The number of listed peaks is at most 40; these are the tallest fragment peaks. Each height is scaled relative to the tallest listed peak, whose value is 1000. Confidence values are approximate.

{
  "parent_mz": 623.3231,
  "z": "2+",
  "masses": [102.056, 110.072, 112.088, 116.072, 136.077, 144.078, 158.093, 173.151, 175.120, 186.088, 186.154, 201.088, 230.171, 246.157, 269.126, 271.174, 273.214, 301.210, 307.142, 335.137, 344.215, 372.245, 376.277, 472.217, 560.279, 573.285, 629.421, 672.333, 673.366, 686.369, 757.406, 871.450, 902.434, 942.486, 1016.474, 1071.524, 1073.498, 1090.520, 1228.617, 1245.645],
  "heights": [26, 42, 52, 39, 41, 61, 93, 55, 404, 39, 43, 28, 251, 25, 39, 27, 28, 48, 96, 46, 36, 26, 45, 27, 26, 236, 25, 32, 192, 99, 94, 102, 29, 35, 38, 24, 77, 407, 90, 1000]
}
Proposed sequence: [+229.1629]-NNDLANAER - 0.99
PTMs: a TMT 6/10/11-plex tag on the N-terminus | Theoretical neutral mass: 1244.6312 Da | Share of listed intensity explained: 66% | Cleavages seen: 7 of 8 | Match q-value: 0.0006 | Protein match: Lon protease (lon, Q0KBK2) | Protein positions: 313-321 | Taxon: Cupriavidus necator | Termini: one end was not made by the enzyme | Stretches of unproven order: N2-D3
Fragment matches: 175.120: y1; 560.279: y5; 673.366: y6; 902.434: y8; 344.215: b1; 573.285: b3; 686.369: b4; 757.406: b5; 871.450: b6; 942.486: b7; 1071.524: b8; 158.093: y1-NH3; 472.217: y4-NH3; 1245.645: prec; 102.056: Imm-E; 112.088: Imm-R-NH3; 230.171: whole tag

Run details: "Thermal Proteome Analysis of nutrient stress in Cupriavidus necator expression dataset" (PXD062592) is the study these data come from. Sample species: Cupriavidus necator H16. The sample: strain: H16; material: cells. Digestion was done with trypsin. The spectra were recorded on Q Exactive. Multiply charged fragments may be listed at their singly charged m/z, since the data were charge-deconvoluted.